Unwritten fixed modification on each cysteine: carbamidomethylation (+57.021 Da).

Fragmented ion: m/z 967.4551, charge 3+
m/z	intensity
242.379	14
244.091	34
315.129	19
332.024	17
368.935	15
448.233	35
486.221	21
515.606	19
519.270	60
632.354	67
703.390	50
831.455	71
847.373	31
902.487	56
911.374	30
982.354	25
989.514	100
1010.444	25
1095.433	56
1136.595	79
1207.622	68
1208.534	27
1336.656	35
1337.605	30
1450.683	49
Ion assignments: 448.23 -> y3 +CIR, 519.27 -> y4 +A, 632.35 -> y5 +L, 703.39 -> y6 +A, 831.46 -> y7 +Q, 902.49 -> y8 +A, 989.51 -> y9 +S, 1136.60 -> y10 +F, 1207.62 -> y11 +A, 1336.66 -> y12 +E, 1450.68 -> y13 +N, 982.35 -> b9, 1095.43 -> b10 +L, 1208.53 -> b11 +I, 244.09 -> NE internal, 315.13 -> NEA internal, 486.22 -> ELNE internal
Peptide candidates:
  TGLSM(+15.99)DDMDLIELNEAFSAQALACIR [0.50]
  TGLSMDDM(+15.99)DLIELNEAFSAQALACIR [0.50]
Too few site-determining ions to place the modification firmly.
Precursor neutral mass: 2899.343 Da

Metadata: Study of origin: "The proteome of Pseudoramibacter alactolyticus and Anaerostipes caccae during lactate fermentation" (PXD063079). Species in the dataset: Anaerostipes caccae and Pseudoramibacter alactolyticus. Mid-exponential cell pellets lysed by bead beating in deoxycholate/B-PER, TCA precipitation, reduction/alkylation, trypsin digestion, C18 tip cleanup; label-free nanoLC-MS/MS on Q Exactive, C18, positive mode, Top10 DDA. Sample conditions: material: cells; time: mid-exponential phase. Digestion of the proteins employed trypsin. Setup: Q Exactive, HCD.